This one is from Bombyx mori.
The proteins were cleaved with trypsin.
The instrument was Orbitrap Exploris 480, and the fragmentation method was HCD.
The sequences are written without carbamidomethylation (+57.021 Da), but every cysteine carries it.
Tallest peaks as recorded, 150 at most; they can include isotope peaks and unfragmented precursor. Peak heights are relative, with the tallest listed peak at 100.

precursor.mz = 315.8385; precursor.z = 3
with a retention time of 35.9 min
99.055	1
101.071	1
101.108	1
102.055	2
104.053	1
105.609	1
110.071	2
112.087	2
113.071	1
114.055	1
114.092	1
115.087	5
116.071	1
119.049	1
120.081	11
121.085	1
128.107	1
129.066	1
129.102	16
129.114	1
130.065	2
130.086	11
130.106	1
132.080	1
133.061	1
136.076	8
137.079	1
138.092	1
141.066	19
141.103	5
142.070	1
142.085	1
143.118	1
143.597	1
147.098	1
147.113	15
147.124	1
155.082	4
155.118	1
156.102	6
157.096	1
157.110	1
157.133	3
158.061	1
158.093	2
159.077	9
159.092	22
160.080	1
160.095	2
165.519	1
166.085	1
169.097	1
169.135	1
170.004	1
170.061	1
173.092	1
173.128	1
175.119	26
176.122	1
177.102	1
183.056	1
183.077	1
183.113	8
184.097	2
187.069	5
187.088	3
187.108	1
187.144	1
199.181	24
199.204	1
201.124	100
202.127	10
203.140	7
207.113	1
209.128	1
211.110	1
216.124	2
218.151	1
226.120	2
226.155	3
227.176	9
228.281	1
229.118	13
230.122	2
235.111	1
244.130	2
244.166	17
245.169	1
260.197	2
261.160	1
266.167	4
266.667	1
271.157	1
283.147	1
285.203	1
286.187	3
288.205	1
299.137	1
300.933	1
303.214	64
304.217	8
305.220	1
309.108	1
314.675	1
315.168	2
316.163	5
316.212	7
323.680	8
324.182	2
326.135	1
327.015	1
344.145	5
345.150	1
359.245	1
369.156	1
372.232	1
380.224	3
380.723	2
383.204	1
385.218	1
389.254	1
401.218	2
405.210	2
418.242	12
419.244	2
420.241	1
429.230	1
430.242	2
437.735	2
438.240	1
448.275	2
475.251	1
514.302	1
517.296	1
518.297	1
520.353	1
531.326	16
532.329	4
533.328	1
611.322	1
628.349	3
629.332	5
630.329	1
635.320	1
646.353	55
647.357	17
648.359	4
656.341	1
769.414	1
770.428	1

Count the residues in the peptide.
The peptide is 8 residues long.

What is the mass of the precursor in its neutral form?
The value is 944.494 Da, the product of (m/z − 1.00728) and 3.

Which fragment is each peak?
y1 175.119
y2 303.214
y3 418.242
y4 531.326
y4^2+ 266.167
y5 646.353
y5^2+ 323.680
y5^3+ 216.124
y6^2+ 380.224
y7^2+ 437.735
b2 187.069
y1-H2O 157.110
y1-NH3 158.093
y2-H2O 285.203
y2-NH3 286.187
y2-NH3^2+ 143.597
y3-NH3 401.218
y4-NH3 514.302
y5-NH3 629.332
a2 159.077
internal DID 344.145
immonium K 101.108
immonium R-NH3 112.087
immonium R 129.114
a2 isotope 160.080
y1 isotope 176.122
y4^2+ isotope 266.667
y2 isotope 304.217
y2 2nd isotope 305.220
y5^2+ isotope 324.182
internal DID isotope 345.150
y6^2+ isotope 380.723
y3 isotope 419.244
y7^2+ isotope 438.240
y4 isotope 532.329
y4 2nd isotope 533.328
y5 isotope 647.357
y5 2nd isotope 648.359

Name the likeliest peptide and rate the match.
- ADIDLDKR - 99%